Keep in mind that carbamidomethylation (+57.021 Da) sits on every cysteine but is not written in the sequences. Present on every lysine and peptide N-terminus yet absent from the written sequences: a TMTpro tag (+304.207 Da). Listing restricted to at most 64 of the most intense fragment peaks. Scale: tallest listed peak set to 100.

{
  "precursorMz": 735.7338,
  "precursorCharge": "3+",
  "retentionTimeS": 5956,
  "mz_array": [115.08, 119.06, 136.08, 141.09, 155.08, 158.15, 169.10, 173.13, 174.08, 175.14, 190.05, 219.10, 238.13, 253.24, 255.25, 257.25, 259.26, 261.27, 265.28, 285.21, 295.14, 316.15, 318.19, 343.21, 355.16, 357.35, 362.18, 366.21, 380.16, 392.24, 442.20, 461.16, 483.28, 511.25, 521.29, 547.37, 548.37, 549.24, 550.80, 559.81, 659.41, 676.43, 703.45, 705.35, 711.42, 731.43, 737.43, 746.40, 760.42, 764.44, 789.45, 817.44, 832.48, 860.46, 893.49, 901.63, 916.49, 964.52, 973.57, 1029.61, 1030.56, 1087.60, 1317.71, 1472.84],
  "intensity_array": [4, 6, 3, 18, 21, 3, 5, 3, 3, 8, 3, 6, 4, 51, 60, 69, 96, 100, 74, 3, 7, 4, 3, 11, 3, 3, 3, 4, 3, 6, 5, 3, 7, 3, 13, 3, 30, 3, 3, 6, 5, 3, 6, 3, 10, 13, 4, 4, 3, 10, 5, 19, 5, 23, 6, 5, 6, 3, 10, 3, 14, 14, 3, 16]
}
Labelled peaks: 548.37 [y_2 +PK] | 764.44 [y_4 +SE] | 893.49 [y_5 +E] | 964.52 [y_6 +A] | 559.81 [y_8 2+ +PG] | 392.24 [b_1 +S] | 521.29 [b_2 +E] | 731.43 [b_4 +PL] | 860.46 [b_5 +E] | 973.57 [b_6 +L] | 1030.56 [b_7 +G] | 1087.60 [b_8 +G] | 659.41 [y_3-H2O] | 550.80 [y_8-H2O 2+]
Proposed peptide: SEPLELGGPGAESEPK
Estimated confidence: 99%
Elemental formula: C84[13C]14H159N19[15N]4O33 | Calculated monoisotopic mass: 2204.1822 Da | Mass error: -1.2 ppm | Cleavages seen: 11 of 15 | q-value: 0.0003 | Residues the ladder does not order: P3-L4, P9-G10, S13-E14, P15-K16

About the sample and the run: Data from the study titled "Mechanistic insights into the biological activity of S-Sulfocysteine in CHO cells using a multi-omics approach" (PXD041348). The sample was obtained from Cricetulus griseus. The protease used was trypsin. MS/MS acquired on timsTOF Pro.